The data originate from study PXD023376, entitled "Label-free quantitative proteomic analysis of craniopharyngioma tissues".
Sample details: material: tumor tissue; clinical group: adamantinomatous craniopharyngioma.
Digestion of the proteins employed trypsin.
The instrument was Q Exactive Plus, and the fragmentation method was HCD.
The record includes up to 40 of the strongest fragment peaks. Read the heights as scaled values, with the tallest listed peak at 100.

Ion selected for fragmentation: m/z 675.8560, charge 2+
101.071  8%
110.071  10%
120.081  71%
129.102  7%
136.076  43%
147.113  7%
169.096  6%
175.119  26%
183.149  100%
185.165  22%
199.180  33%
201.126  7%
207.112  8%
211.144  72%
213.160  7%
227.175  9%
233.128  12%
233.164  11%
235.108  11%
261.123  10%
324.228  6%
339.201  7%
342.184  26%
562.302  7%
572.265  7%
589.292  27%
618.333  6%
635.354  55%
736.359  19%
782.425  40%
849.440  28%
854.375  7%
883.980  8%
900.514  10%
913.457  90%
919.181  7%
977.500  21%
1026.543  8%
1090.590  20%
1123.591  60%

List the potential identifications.
YPLQLFPMWR
Estimated confidence: 99%

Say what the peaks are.
y1 175.119 | y4 589.292 | y5 736.359 | y6 849.440 | y7 977.500 | y8 1090.590 | b2 261.123 | y4-NH3 572.265 | a2 233.128 | internal PLQ 339.201 | Q immonium 101.071 | F immonium 120.081 | Y immonium 136.076